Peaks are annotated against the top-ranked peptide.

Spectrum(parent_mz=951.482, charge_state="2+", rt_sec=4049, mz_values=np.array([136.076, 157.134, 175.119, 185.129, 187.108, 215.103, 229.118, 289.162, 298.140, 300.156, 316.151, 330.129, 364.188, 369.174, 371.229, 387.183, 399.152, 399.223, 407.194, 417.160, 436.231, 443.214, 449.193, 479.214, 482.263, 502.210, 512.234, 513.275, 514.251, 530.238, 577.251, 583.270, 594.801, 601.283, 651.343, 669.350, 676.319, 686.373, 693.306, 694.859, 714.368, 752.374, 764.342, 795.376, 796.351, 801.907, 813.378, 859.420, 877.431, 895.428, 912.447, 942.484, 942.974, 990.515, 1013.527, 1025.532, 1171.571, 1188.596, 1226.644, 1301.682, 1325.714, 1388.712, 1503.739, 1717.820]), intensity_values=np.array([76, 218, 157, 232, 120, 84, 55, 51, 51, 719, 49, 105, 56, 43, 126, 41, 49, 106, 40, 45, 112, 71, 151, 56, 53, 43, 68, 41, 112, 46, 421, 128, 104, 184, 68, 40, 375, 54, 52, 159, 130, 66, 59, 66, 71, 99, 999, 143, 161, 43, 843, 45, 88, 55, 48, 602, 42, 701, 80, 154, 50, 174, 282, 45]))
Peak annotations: 175.119 (y1 +R) | 289.162 (y2 +N) | 449.193 (y3 +C[Carbamidomethyl]) | 577.251 (y4 +Q) | 676.319 (y5 +V) | 813.378 (y6 +H) | 912.447 (y7 +V) | 1025.532 (y8 +I) | 1188.596 (y9 +Y) | 594.801 (y9++) | 1301.682 (y10 +L) | 651.343 (y10++) | 1388.712 (y11 +S) | 694.859 (y11++) | 1503.739 (y12 +D) | 752.374 (y12++) | 801.907 (y13++ +V) | 1717.820 (y14 +D) | 859.420 (y14++) | 185.129 (b2 +AL) | 300.156 (b3 +D) | 399.223 (b4 +V) | 514.251 (b5 +D) | 601.283 (b6 +S) | 714.368 (b7 +L) | 877.431 (b8 +Y) | 990.515 (b9 +I) | 1226.644 (b11 +VH) | 1325.714 (b12 +V) | 796.351 (y6-NH3) | 895.428 (y7-NH3) | 1171.571 (y9-NH3) | 583.270 (b6-H2O) | 157.134 (a2) | 371.229 (a4) | 686.373 (a7) | 942.484 (precursor-H2O++) | 942.974 (precursor-NH3++) | 187.108 (int DV-CO) | 215.103 (int DV) | 229.118 (int LD) | 298.140 (int DSL-H2O) | 316.151 (int DSL) | 330.129 (int DVD) | 364.188 (int SLY) | 417.160 (int DVDS) | 443.214 (int LDVD) | 479.214 (int DSLY) | 502.210 (int VQC[Carbamidomethyl]N) | 136.076 (imm Y)
What it could be:
- ALDVDSLYIVHVQC[Carbamidomethyl]NR (0.99)
PTMs: carbamidomethylation on C14
Matched intensity: 92%
Bonds covered: 14 of 15
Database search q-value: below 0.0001
From protein: 60S ribosomal protein L17 (Esi_0263_0041, D7FU31)
Residues: 130-145
Stretches of unproven order: A1-L2

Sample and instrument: The sample under study is from Ectocarpus siliculosus. Conditions of this sample: strain: Ec32; material: histones from isolated nuclei; extract: acid-extracted histones, SDS-PAGE gel band, protease digest. For digestion, trypsin was used. Spectra were recorded on Q Exactive HF-X using HCD fragmentation.